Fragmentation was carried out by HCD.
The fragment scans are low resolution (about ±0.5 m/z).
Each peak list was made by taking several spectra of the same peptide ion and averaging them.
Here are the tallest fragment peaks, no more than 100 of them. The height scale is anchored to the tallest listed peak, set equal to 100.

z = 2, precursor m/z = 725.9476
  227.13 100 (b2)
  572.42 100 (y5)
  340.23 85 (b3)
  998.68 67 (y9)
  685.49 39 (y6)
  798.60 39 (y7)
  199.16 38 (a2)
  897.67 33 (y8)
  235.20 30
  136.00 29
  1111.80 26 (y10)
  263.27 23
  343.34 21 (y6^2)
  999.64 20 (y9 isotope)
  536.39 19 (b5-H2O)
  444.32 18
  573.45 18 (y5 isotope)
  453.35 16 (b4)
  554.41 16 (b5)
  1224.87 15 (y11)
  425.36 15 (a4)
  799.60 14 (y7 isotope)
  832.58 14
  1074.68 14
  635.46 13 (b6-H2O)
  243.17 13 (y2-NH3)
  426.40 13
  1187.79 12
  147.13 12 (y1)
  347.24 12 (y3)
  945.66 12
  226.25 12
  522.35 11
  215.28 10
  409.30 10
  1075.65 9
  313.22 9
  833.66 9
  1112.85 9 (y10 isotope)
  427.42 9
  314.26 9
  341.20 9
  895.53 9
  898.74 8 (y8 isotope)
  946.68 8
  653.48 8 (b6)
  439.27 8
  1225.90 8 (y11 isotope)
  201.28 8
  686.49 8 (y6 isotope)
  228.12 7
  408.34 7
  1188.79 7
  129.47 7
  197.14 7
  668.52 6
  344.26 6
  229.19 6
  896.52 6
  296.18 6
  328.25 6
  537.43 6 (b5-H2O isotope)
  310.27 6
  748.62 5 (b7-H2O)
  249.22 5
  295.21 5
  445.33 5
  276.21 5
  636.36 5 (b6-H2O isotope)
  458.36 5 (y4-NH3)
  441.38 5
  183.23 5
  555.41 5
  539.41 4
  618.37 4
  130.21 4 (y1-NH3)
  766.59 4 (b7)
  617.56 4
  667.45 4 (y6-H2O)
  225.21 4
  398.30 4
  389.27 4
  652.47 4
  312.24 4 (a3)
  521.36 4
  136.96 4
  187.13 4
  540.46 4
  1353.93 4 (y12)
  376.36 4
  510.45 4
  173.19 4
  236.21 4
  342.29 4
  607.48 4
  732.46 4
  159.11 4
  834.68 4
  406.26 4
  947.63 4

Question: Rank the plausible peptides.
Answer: PELLTVILPQSLK
Probability correct: 99%
Not ruled out: none in contention

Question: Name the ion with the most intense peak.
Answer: m/z 227.13: b2, the first 2 residues (PE), charge 1+.